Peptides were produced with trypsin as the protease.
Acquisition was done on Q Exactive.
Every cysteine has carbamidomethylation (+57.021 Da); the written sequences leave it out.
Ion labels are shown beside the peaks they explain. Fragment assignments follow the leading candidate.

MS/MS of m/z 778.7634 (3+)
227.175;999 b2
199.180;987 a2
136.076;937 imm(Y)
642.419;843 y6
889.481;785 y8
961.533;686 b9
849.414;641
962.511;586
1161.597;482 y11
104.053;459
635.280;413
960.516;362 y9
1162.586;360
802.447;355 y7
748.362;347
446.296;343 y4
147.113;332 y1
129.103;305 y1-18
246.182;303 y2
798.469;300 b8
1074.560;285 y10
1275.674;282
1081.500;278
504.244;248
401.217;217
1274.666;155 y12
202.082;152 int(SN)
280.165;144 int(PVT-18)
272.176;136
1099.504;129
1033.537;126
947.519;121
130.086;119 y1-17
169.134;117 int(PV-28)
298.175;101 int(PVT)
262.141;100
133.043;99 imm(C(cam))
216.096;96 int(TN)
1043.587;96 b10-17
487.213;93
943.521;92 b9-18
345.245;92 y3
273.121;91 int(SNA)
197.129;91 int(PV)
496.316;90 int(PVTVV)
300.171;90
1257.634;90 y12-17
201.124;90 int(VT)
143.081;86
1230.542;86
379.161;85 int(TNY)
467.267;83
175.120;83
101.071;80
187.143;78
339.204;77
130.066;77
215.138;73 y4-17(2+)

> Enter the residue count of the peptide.
Residues: 22.

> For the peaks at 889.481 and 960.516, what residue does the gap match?
The difference is 71.035, which corresponds to alanine (A), residue mass 71.037.

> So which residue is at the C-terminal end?
Residue: lysine (K).

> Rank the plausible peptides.
ILLGSVTNYVLSNASCPVTVVK
Assignment confidence: near certain
Runners-up: n/a

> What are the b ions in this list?
b2, b8 and b9.

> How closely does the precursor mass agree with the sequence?
Compared with the calculated m/z (778.7628), the error amounts to +0.8 ppm.